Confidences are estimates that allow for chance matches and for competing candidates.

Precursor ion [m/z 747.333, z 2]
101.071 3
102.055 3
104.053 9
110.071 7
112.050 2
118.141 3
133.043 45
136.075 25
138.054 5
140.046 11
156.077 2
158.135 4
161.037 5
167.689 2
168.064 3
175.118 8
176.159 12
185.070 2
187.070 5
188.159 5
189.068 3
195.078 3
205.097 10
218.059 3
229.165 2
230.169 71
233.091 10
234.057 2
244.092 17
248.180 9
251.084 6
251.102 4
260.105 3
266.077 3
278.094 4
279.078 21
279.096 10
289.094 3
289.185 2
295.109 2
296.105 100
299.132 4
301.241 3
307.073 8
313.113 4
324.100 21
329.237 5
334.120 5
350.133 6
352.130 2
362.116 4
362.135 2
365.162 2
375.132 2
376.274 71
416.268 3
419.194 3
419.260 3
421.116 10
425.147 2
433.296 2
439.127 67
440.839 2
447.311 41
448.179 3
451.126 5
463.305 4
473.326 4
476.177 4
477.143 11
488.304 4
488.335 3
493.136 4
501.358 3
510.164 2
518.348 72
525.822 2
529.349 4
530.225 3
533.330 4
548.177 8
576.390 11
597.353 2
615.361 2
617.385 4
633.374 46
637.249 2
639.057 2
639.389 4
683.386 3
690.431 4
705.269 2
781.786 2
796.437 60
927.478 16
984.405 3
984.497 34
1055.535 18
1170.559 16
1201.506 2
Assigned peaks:
104.053 imm M
133.043 a1
136.075 imm Y
187.070 DA internal
189.068 GM internal
230.169 whole tag
244.092 DAG internal
251.102 YD-CO internal
260.105 AGM internal
279.096 YD internal
295.109 MY internal
296.105 a2
324.100 b2
350.133 YDA internal
352.130 GMY internal
375.132 DAGM internal
376.274 y1
421.116 b3-H2O
439.127 b3
447.311 y2
510.164 b4
518.348 y3
615.361 y4-H2O
633.374 y4
796.437 y5
927.478 y6
984.497 y7
1055.535 y8
1170.559 y9
Ranked matches:
* C[Carbamidomethyl]YDAGMYDAAK[TMT6plex]	99%
Modifications: carbamidomethylation on C1 and a TMT 6/10/11-plex tag on K11; Chemical formula: C61[13C]4H97N14[15N]O21S2; Intensity explained: 71%; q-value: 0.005; Precursor neutral mass: 1492.651 Da; Order not fixed by the main ion series: C1-Y2

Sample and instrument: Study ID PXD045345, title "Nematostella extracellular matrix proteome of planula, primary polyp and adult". The biological source of the sample is Nematostella vectensis. Recorded for this sample: material: decellularized mesoglea (extracellular matrix). The sample was digested using trypsin. The mass spectrometer used for acquisition was Q Exactive.